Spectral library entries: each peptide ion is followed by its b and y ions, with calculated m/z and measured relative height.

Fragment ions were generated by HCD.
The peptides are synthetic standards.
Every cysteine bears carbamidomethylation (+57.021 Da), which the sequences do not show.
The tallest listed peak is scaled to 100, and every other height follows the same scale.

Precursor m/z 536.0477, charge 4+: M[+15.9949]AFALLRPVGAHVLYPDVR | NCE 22
1) 861.483 ... 2 y7
2) 828.458 ... 2 b15^2
3) 762.414 ... 9 y6
4) 690.384 ... 4 b13^2
5) 665.383 ... 13 y18^3
6) 661.864 ... 4 y12^2
7) 649.330 ... 9 y5
8) 641.704 ... 38 y17^3
9) 640.850 ... 7 b12^2
10) 623.334 ... 13 b17^3
11) 592.681 ... 18 y16^3
12) 569.002 ... 9 y15^3
13) 552.641 ... 4 b15^3
14) 536.802 ... 100 b10^2
15) 531.307 ... 11 y14^3
16) 498.287 ... 7 b14^3
17) 493.612 ... 2 y13^3
18) 486.267 ... 11 y4
19) 460.592 ... 9 b13^3
20) 427.569 ... 4 b12^3
21) 410.231 ... 2 b7^2
22) 366.148 ... 4 b3
23) 274.187 ... 31 y2
24) 219.080 ... 11 b2

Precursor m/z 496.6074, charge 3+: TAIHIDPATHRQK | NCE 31
1) 1065.580 ... 3 y9
2) 952.496 ... 7 y8
3) 837.469 ... 15 y7
4) 819.436 ... 4 b8
5) 748.399 ... 2 b7
6) 740.416 ... 3 y6
7) 693.884 ... 2 y12^2
8) 669.379 ... 15 y5
9) 658.365 ... 13 y11^2
10) 651.346 ... 36 b6
11) 607.325 ... 2 b11^2
12) 601.823 ... 48 y10^2
13) 568.331 ... 12 y4
14) 536.319 ... 4 b5
15) 533.294 ... 23 y9^2
16) 476.752 ... 8 y8^2
17) 431.272 ... 6 y3
18) 423.235 ... 11 b4
19) 419.238 ... 100 y7^2
20) 374.703 ... 3 b7^2
21) 370.712 ... 3 y6^2
22) 335.193 ... 9 y5^2
23) 326.177 ... 3 b6^2
24) 286.176 ... 2 b3
25) 284.669 ... 5 y4^2
26) 173.092 ... 18 b2
27) 147.113 ... 10 y1

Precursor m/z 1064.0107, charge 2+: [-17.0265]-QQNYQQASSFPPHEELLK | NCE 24
1) 1482.759 ... 9 y13
2) 1354.700 ... 23 y12
3) 1283.663 ... 24 y11
4) 1196.631 ... 15 y10
5) 1109.599 ... 15 y9
6) 962.531 ... 100 y8
7) 944.465 ... 8 y16^2
8) 931.390 ... 11 b8
9) 865.478 ... 11 y7
10) 844.358 ... 43 b7
11) 773.321 ... 26 b6
12) 741.883 ... 4 y13^2
13) 645.263 ... 16 b5
14) 517.204 ... 25 b4
15) 502.324 ... 5 y4
16) 373.281 ... 4 y3
17) 354.141 ... 11 b3
18) 260.197 ... 3 y2
19) 147.113 ... 5 y1

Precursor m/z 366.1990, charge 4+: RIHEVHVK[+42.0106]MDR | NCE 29
1) 827.419 ... 14 y6
2) 772.421 ... 8 b6
3) 690.360 ... 47 y5
4) 635.362 ... 73 b5
5) 591.292 ... 100 y4
6) 536.294 ... 45 b4
7) 528.269 ... 8 y8^2
8) 521.301 ... 3 b8^2
9) 463.747 ... 8 y7^2
10) 436.248 ... 12 b7^2
11) 421.186 ... 84 y3
12) 414.213 ... 46 y6^2
13) 407.251 ... 23 b3
14) 398.201 ... 9 y9^3
15) 386.714 ... 52 b6^2
16) 347.870 ... 3 b8^3
17) 345.684 ... 8 y5^2
18) 318.185 ... 6 b5^2
19) 296.150 ... 7 y4^2
20) 290.146 ... 18 y2
21) 270.192 ... 36 b2
22) 268.651 ... 16 b4^2
23) 258.145 ... 6 b6^3
24) 204.129 ... 18 b3^2
25) 175.119 ... 52 y1

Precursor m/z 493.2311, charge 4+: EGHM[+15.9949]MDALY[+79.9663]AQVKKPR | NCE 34
1) 1069.555 ... 3 y8
2) 826.526 ... 6 y7
3) 788.270 ... 5 b7
4) 755.489 ... 5 y6
5) 717.233 ... 3 b6
6) 684.855 ... 6 y11^2
7) 627.430 ... 16 y5
8) 627.342 ... 18 y10^2
9) 614.291 ... 1 y15^3
10) 602.206 ... 1 b5
11) 591.823 ... 40 y9^2
12) 535.281 ... 100 y8^2
13) 528.362 ... 28 y4
14) 471.166 ... 4 b4
15) 418.564 ... 4 y10^3
16) 413.767 ... 27 y7^2
17) 400.267 ... 27 y3
18) 394.885 ... 15 y9^3
19) 378.248 ... 5 y6^2
20) 359.120 ... 3 b6^2
21) 357.190 ... 2 y8^3
22) 324.130 ... 4 b3
23) 314.219 ... 3 y5^2
24) 272.172 ... 34 y2
25) 264.684 ... 2 y4^2
26) 187.071 ... 1 b2
27) 175.119 ... 9 y1

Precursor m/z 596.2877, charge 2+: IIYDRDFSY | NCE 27
1) 1078.484 ... 13 y8
2) 1010.494 ... 9 b8
3) 965.400 ... 100 y7
4) 923.462 ... 7 b7
5) 802.337 ... 9 y6
6) 776.394 ... 2 b6
7) 687.310 ... 3 y5
8) 483.204 ... 1 y7^2
9) 269.113 ... 7 y2
10) 227.175 ... 18 b2
11) 182.081 ... 14 y1